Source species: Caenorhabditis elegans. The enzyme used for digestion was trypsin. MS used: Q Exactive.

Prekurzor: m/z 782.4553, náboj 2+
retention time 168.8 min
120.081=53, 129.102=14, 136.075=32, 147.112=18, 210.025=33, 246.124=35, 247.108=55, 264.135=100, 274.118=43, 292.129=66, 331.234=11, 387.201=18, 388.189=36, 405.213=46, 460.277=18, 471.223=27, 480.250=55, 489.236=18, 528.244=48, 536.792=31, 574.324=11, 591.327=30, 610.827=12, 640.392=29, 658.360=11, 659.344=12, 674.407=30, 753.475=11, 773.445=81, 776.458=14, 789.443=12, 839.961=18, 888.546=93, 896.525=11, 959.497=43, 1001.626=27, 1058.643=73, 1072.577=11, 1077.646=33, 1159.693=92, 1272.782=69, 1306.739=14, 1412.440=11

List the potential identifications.
QYLTGLLTTLEAIK (high)

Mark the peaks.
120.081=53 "none", 129.102=14 "y(1)-18", 136.075=32 "imm Y", 147.112=18 "y(1)", 210.025=33 "none", 246.124=35 "none", 247.108=55 "none", 264.135=100 "a(2)", 274.118=43 "b(2)-18", 292.129=66 "b(2)", 331.234=11 "y(3)", 387.201=18 "b(3)-18", 388.189=36 "b(3)-17", 405.213=46 "b(3)", 460.277=18 "y(4)", 471.223=27 "none", 480.250=55 "none", 489.236=18 "b(4)-17", 528.244=48 "none", 536.792=31 "none", 574.324=11 "none", 591.327=30 "none", 610.827=12 "none", 640.392=29 "none", 658.360=11 "b(6)-18", 659.344=12 "b(6)-17", 674.407=30 "y(6)", 753.475=11 "none", 773.445=81 "p-18(2+)", 776.458=14 "none", 789.443=12 "b(7)", 839.961=18 "none", 888.546=93 "y(8)", 896.525=11 "none", 959.497=43 "none", 1001.626=27 "y(9)", 1058.643=73 "y(10)", 1072.577=11 "none", 1077.646=33 "none", 1159.693=92 "y(11)", 1272.782=69 "y(12)", 1306.739=14 "none", 1412.440=11 "none"

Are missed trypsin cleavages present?
It has none.